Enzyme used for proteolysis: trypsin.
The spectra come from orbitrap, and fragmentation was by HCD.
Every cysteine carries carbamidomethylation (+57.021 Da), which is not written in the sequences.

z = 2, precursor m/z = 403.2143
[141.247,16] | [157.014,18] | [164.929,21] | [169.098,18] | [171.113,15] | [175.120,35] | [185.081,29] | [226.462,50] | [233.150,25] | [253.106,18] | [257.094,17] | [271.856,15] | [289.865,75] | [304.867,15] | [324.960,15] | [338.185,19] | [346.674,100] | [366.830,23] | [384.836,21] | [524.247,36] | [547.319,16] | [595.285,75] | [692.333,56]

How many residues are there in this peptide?
Residue count: 7.

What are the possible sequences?
LPAGEYR
ID confidence: very strong

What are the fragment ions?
[(169.098, "int(PA)"), (175.120, "y1"), (338.185, "y2"), (346.674, "y6++"), (524.247, "y4"), (595.285, "y5"), (692.333, "y6")]

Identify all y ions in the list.
y1, y2, y4, y5 and y6.

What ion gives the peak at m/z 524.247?
m/z 524.247 represents y4, namely the last 4 residues (GEYR), charge 1+.

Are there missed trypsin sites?
None.

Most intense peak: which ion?
m/z 346.674 is assigned as y6++, that is, the last 6 residues (PAGEYR), charge 2+.